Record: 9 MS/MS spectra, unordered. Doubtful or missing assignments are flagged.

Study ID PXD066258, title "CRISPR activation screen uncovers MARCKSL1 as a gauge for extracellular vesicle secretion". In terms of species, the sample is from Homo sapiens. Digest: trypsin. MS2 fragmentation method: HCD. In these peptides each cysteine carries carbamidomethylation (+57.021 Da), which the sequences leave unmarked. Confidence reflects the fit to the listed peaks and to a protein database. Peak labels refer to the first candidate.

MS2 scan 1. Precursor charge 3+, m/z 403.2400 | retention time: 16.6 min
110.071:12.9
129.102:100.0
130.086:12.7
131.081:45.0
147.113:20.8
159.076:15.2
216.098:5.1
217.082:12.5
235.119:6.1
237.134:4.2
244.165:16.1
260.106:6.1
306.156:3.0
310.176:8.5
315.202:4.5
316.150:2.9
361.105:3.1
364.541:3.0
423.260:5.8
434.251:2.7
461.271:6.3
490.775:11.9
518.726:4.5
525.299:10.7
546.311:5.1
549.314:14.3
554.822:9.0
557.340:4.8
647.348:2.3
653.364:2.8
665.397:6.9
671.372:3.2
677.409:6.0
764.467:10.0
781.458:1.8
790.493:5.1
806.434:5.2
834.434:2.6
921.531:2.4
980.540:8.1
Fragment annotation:
147.11,y1 +K
310.18,y2 +Y
423.26,y3 +L
665.40,y5 +NK
764.47,y6 +V
980.54,y8 +SE
490.78,y8 2+
554.82,y9 2+ +K
315.20,b3 +VKS
129.10,y1-H2O
130.09,y1-NH3
546.31,y9-NH3 2+
525.30,b5-H2O
316.15,internal-SEV
Putative peptide: VKSEVNKLYK
How sure: 0.99
Mass error: +0.8 ppm; Measured neutral mass: 1206.698 Da

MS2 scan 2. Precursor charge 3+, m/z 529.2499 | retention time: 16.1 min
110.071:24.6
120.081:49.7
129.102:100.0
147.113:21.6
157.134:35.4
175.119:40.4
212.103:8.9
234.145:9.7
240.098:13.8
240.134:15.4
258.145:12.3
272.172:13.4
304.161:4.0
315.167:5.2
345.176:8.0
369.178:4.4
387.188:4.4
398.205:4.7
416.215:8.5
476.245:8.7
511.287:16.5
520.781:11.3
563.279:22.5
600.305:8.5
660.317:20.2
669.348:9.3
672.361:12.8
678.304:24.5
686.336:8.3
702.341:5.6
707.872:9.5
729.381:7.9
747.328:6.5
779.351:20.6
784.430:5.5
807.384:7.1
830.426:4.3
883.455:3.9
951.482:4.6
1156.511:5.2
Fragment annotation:
147.11,y1 +K
234.15,y2 +S
476.25,y4 +NQ
563.28,y5 +S
678.30,y6 +D
779.35,y7 +T
1156.51,y10 +ETF
660.32,b6
807.38,b7 +F
129.10,y1-H2O
345.18,y3-NH3
369.18,internal-EKE-H2O
387.19,internal-EKE
120.08,imm(F)
Putative peptide: ATEKETFTDSNQSK
How sure: 0.99
Mass error: +0.7 ppm; Measured neutral mass: 1584.728 Da

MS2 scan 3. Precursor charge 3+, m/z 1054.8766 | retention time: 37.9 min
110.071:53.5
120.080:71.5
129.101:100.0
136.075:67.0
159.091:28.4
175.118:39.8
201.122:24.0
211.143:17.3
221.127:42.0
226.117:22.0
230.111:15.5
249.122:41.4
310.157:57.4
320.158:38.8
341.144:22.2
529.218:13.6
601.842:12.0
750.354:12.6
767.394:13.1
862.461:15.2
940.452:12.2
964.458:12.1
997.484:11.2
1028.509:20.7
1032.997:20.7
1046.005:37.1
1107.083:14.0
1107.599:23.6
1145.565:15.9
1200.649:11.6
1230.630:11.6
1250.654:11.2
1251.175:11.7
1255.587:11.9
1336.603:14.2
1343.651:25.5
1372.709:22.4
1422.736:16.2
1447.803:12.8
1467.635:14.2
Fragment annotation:
1107.08,y19 2+
1250.65,y22 2+ +TSV
1372.71,y24 2+ +DE
249.12,b2 +TF
320.16,b3 +A
129.10,y1-H2O
1033.00,b19-NH3 2+
221.13,a2
110.07,imm(H)
120.08,imm(F)
136.08,imm(Y)
Putative peptide: TFAVDETSVSGYIYHKLLGHEVEDVIIK
How sure: 0.60
Other contenders: something else (0.40)
Measured neutral mass: 3161.608 Da

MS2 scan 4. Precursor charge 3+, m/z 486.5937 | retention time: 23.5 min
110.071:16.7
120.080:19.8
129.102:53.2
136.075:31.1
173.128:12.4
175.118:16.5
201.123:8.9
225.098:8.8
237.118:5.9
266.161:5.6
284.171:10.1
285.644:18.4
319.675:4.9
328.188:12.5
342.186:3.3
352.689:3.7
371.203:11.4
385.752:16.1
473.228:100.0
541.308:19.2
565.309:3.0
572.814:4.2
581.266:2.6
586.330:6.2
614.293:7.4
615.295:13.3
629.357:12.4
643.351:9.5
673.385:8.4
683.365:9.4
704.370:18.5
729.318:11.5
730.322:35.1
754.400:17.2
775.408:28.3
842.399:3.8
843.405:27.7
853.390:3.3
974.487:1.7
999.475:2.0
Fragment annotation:
284.17,y2 +HK
371.20,y3 +S
541.31,y5 +GI
704.37,y6 +Y
352.69,y6 2+
775.41,y7 +A
473.23,b4
237.12,b4 2+
285.64,b5 2+ +P
683.37,b6 +L
342.19,b6 2+
754.40,b7 +A
974.49,b9 +YG
129.10,y1-H2O
266.16,y2-H2O
173.13,internal-IS-CO
201.12,internal-IS
225.10,internal-SH
110.07,imm(H)
136.08,imm(Y)
Putative peptide: MRANPLAYGISHK
How sure: 0.99
Mass error: -1.1 ppm; Measured neutral mass: 1456.759 Da

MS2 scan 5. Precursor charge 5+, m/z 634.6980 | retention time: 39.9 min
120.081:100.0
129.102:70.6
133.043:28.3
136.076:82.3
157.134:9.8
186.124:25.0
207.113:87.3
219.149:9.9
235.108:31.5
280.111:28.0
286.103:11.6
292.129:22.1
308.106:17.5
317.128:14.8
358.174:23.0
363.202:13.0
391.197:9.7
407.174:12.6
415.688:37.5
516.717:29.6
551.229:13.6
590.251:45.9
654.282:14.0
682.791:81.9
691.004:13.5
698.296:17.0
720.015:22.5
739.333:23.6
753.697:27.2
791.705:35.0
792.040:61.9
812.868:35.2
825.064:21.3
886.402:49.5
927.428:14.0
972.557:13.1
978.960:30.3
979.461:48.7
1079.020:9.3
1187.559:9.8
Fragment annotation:
358.17,y5 2+
415.69,y6 2+ +D
516.72,y8 2+ +SD
590.25,y9 2+ +F
654.28,y10 2+ +Q
682.79,y11 2+ +G
739.33,y12 2+ +I
812.87,y13 2+ +F
886.40,y14 2+ +F
978.96,y16 2+ +GK
1079.02,y18 2+ +SL
791.71,y20 3+ +DT
235.11,b2 +AY
292.13,b3 +G
391.20,b4 +V
551.23,b5 +C
698.30,b6 +F
407.17,y6-NH3 2+
207.11,a2
363.20,a4
186.12,internal-GK
280.11,internal-CF-CO
308.11,internal-CF
317.13,internal-GVC
120.08,imm(F)
133.04,imm(C(cam))
136.08,imm(Y)
792.04,y20 3+ M+1
979.46,y16 2+ M+1
Putative peptide: AYGVCFVDTSLGKFFIGQFSDDRHCSR
How sure: 0.99
Mass error: -0.3 ppm; Measured neutral mass: 3168.454 Da

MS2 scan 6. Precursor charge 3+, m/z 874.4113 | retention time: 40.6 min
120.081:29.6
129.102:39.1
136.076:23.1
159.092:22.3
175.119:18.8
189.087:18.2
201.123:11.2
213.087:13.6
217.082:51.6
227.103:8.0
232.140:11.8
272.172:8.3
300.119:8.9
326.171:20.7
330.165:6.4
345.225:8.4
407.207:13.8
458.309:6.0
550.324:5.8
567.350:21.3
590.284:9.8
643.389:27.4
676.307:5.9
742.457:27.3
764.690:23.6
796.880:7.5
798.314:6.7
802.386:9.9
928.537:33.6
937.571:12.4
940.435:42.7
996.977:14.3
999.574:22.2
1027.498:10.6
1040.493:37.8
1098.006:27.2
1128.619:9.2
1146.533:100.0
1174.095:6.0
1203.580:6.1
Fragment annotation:
175.12,y1 +R
407.21,y3 +TM
590.28,y9 2+
676.31,y11 2+ +GD
796.88,y13 2+ +LQ
940.44,y16 2+ +ESA
996.98,y17 2+ +I
1040.49,y18 2+ +S
1098.01,y19 2+ +D
1146.53,y20 2+ +P
764.69,y20 3+
802.39,y21 3+ +L
217.08,b2 +SE
330.17,b3 +L
189.09,a2
201.12,internal-SI
213.09,internal-PD
300.12,internal-PDS
326.17,internal-LPD
Putative peptide: SELPDSIESALQGDERCVLDTMR
How sure: 0.99
Mass error: +0.5 ppm; Measured neutral mass: 2620.212 Da

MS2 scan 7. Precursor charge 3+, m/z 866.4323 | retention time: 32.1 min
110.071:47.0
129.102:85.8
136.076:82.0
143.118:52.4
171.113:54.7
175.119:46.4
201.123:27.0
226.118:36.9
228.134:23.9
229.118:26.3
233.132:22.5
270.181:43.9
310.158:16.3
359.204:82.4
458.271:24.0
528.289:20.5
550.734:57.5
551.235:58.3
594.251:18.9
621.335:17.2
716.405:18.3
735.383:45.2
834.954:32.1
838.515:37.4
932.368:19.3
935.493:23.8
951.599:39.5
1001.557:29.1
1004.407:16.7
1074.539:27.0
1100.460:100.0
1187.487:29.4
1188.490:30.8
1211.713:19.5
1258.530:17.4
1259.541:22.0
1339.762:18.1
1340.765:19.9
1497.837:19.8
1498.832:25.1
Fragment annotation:
932.37,y7
1100.46,y9 +PA
550.73,y9 2+
1187.49,y10 +S
594.25,y10 2+
1258.53,y11 +A
228.13,b2 +IN
838.52,b7
951.60,b8 +I
1339.76,b12
1497.84,b14 +AS
129.10,y1-H2O
201.12,y2-NH3
110.07,imm(H)
551.24,y9 2+ M+1
1188.49,y10 M+1
1259.54,y11 M+1
1340.77,b12 M+1
1498.83,b14 M+1
Putative peptide: INLDRLIITSAEASPAECCQHAK
How sure: 0.90
Mass error: +0.5 ppm; Measured neutral mass: 2596.275 Da

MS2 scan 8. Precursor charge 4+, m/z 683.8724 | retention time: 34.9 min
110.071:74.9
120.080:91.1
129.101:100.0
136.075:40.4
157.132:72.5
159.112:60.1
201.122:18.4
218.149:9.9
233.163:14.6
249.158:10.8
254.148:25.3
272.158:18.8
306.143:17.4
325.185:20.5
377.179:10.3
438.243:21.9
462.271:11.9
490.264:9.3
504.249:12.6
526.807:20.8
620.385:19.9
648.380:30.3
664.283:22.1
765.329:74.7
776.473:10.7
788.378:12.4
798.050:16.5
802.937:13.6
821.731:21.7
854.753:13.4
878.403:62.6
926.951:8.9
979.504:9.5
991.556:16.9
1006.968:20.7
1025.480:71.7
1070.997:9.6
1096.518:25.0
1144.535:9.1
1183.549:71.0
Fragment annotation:
218.15,y2 +AK
991.56,y9
438.24,b4
648.38,b6 +PI
776.47,b7 +K
462.27,b8 2+ +F
802.94,b14 2+
129.10,y1-H2O
201.12,y2-NH3
272.16,y3-NH3
620.39,a6
110.07,imm(H)
120.08,imm(F)
Putative peptide: RPPSPIKFDLNEPLHLSFLQNAAK
How sure: 0.90
Mass error: -7.5 ppm; Measured neutral mass: 2731.460 Da

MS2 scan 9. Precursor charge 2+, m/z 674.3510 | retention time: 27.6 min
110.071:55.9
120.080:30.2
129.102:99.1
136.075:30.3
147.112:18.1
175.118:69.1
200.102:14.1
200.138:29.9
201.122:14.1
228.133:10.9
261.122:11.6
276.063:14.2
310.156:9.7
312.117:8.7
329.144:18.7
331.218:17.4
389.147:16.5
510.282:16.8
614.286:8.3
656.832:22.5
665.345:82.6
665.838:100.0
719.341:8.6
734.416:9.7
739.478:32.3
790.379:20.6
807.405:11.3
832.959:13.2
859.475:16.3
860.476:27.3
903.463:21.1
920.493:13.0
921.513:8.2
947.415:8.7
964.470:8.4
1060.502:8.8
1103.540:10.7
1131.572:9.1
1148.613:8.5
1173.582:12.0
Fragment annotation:
175.12,y1 +R
331.22,y2 +R
807.41,y6
920.49,y7 +L
510.28,y8 2+ +V
200.10,b2 +QA
329.14,b3 +E
1173.58,b10
719.34,y5-NH3
790.38,y6-NH3
903.46,y7-NH3
1131.57,y9-NH3
312.12,b3-NH3
665.35,precursor-H2O 2+
665.84,precursor-NH3 2+
120.08,imm(F)
Putative peptide: QAEVLAEFERR
How sure: 0.99
Mass error: -5.1 ppm; Measured neutral mass: 1346.687 Da